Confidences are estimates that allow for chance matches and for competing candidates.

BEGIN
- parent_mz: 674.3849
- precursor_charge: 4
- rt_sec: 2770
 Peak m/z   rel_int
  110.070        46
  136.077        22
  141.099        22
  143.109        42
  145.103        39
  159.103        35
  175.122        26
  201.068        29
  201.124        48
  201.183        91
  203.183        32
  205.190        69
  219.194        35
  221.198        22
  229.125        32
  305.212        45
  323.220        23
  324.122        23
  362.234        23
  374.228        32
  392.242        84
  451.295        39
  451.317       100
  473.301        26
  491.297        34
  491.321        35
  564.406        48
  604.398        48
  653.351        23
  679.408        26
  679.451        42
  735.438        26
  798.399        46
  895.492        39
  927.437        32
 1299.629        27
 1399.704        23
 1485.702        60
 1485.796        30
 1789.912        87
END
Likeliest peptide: (+304.21)-SVLMQENRPTLTDILDLK(+304.21) (prob. 90%)
Modifications: an iTRAQ 8-plex tag on the N-terminus and an iTRAQ 8-plex tag on K18 | Chemical formula: C104[13C]14H204N30[15N]2O36S | Error: -5.3 ppm | Backbone bonds with an ion: 7 of 17 | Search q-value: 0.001 | Protein: Multimerin 1 (MMRN1, A0ABI7XW06) | Protein positions: 427-444 | Observed mass: 2693.510 Da
Matched peaks:
305.212: cleaved tag
392.242: b(1)
451.317: y(1)
473.301: b(2)-H2O
491.321: b(2)
564.406: y(2)
604.398: b(3)
735.438: b(4)
895.492: b(13)^2+
1789.912: b(13)

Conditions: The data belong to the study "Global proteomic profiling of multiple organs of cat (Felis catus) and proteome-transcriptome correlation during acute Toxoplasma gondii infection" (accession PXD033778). The analysed material came from Felis catus. Conditions of this sample: time: 7 days post-infection. Digested with trypsin. Instrument = TripleTOF 5600.